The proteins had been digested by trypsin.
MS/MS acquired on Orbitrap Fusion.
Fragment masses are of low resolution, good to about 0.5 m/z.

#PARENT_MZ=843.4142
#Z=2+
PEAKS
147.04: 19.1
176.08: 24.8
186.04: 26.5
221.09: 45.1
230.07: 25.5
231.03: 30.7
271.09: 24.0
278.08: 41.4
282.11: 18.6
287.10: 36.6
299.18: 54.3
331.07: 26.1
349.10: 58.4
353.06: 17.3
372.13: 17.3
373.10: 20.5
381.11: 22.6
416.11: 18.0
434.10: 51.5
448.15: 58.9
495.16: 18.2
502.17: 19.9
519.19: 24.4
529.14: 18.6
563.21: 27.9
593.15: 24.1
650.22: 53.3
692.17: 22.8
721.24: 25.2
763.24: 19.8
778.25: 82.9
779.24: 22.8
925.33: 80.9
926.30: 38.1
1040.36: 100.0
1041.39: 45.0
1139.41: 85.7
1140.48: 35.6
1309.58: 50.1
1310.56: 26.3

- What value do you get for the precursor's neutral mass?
  The expression (m/z − 1.00728) × 2 evaluates to 1684.814 Da.

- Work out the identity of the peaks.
  147.04: y1 +K | 278.08: y2 +M | 448.15: y4 +VA | 563.21: y5 +D | 650.22: y6 +S | 721.24: y7 +A | 778.25: y8 +G | 925.33: y9 +F | 1040.36: y10 +D | 1139.41: y11 +V | 1309.58: y13 +GL | 434.10: b4 | 331.07: y3-18 | 231.03: b2-18 | 416.11: b4-18 | 529.14: b5-18 | 221.09: a2 | 519.19: a5 | 349.10: y3 or a3 | 779.24: y8 isotope | 926.30: y9 isotope | 1041.39: y10 isotope | 1140.48: y11 isotope | 1310.56: y13 isotope

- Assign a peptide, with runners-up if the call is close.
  {"FTQGLVDFGASDVAMK": "99%"}

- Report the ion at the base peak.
  The peak at m/z 1040.36 is assigned to y10, which represents the last 10 residues (DFGASDVAMK), charge 1+.